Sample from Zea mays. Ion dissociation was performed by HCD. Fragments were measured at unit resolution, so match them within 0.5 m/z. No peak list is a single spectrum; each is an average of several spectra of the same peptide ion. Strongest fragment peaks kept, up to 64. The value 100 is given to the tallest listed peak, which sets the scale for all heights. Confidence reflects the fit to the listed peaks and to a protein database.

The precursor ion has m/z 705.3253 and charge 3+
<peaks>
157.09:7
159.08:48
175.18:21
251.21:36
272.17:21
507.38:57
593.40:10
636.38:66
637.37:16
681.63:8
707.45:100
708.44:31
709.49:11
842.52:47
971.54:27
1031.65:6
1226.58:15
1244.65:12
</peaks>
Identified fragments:
157.09,y1-H2O
159.08,imm. W
175.18,y1
251.21,b2
272.17,y2-NH3
507.38,y4
636.38,y5
637.37,y5 13C
707.45,y6
708.44,y6 13C
842.52,b7
971.54,y8
1226.58,b10-H2O
1244.65,b10
Peptide call: LHLGEYEWDTYAEAFNR (near certain, 99%)
Modified residues: none
Monoisotopic mass: 2112.9541 Da